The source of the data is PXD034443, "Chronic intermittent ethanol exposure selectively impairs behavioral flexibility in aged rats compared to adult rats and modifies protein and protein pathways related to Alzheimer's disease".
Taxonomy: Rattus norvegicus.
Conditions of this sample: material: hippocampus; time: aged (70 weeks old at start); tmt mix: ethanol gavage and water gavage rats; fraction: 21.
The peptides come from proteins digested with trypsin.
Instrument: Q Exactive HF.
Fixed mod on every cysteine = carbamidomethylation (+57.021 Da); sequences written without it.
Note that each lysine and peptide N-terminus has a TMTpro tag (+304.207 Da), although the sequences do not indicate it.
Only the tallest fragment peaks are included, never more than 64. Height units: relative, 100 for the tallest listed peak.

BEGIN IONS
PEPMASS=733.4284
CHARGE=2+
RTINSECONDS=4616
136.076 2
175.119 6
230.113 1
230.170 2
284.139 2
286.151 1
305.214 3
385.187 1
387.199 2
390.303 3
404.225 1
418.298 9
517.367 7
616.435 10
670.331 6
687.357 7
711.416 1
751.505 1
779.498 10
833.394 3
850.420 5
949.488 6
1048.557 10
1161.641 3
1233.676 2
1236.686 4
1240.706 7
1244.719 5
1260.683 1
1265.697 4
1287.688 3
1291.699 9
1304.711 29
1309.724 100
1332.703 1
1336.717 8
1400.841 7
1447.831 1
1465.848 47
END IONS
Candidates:
1) LVVYPWTQR (0.99)
Chemical formula: C64[13C]7H109N15[15N]2O16
Theoretical neutral mass: 1464.8414 Da
Precursor neutral mass: 1464.842 Da
Specificity: one end was not made by the enzyme
Stretches of unproven order: P5-W6, T7-Q8
What each peak is: 136.076 imm Y; 175.119 y1+; 286.151 y2-NH3+; 305.214 whole tag; 385.187 internal PWT; 387.199 y3-NH3+; 390.303 a1+; 404.225 y3+; 418.298 b1+; 517.367 b2+; 616.435 b3+; 670.331 y5-NH3+; 687.357 y5+; 751.505 a4+; 779.498 b4+; 833.394 y6-NH3+; 850.420 y6+; 949.488 y7+; 1048.557 y8+; 1465.848 p+